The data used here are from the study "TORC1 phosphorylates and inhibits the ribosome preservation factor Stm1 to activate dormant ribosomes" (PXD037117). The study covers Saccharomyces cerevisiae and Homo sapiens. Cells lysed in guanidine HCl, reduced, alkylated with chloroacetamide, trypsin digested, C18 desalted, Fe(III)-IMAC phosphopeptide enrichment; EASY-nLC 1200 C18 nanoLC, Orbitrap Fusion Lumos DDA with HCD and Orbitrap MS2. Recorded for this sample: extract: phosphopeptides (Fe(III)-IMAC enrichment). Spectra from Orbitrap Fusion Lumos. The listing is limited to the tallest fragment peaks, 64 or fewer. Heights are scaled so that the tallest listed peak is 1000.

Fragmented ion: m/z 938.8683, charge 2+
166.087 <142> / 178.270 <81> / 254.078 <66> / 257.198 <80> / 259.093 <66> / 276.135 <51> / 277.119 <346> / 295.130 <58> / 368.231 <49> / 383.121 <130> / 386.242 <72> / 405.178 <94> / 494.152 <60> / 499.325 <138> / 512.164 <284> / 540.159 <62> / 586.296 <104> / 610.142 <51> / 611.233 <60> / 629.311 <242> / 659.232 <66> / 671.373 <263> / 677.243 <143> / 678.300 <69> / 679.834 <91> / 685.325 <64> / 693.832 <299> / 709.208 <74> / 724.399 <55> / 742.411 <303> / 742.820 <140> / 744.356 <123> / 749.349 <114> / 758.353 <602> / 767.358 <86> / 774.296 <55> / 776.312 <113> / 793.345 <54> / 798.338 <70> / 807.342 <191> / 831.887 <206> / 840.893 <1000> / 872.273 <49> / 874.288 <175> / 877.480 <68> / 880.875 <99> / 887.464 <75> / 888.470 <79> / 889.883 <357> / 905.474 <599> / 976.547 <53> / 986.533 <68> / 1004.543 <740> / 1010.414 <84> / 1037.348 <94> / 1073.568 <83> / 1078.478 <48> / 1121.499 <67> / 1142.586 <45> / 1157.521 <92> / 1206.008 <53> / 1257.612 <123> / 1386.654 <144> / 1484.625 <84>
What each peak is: {"166.087": "y_1", "295.130": "y_2", "257.198": "b_2", "386.242": "b_3", "499.325": "b_4", "671.373": "b_6", "742.411": "b_7", "905.474": "b_8", "1004.543": "b_9", "277.119": "y_2-H2O", "874.288": "y_7-H3PO4", "1037.348": "y_8-H3PO4", "368.231": "b_3-H2O", "724.399": "b_7-H2O", "887.464": "b_8-H2O", "986.533": "b_9-H2O", "1073.568": "b_10-H3PO4", "678.300": "b_12-H3PO4^2", "1484.625": "b_13-H3PO4", "742.820": "b_13-H3PO4^2", "807.342": "b_14-H3PO4^2", "877.480": "a_8", "976.547": "a_9", "889.883": "prec-H3PO4^2", "259.093": "internal-EE", "888.470": "b_8-H2O isotope"}
Best match: KKELGDAYVS[+79.9663]S[+79.9663]DEEF
Confidence in the match: firm
Molecular formula: C75H115N17O35P2
Calculated mass: 1875.7217 Da
Share of listed intensity explained: 46%
Cleavages seen: 9 of 14
Observed mass: 1875.722 Da
Order not fixed by the main ion series: G5-D6, S10-E13